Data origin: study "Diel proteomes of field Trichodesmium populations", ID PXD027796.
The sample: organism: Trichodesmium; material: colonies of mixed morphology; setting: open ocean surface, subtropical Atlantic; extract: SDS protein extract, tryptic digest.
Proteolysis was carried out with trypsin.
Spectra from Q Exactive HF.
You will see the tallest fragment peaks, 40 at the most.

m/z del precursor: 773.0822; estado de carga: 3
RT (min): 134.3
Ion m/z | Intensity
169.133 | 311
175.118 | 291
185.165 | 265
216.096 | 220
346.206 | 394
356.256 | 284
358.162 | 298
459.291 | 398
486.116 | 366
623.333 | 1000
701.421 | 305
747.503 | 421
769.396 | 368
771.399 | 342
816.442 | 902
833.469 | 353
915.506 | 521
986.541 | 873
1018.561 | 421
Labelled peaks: y3 = 346.21, y4 = 459.29, y6 = 701.42, y7 = 816.44, y8 = 915.51, y9 = 986.54, b5 = 623.33, b7 = 833.47, b10 = 1018.56, internal DIE = 358.16
Peptide candidates:
- IMIHQPLGGAQGQAVDIEIQAK (90%)
Chemical formula: C101H169N29O31S; Bond coverage: 9 of 21; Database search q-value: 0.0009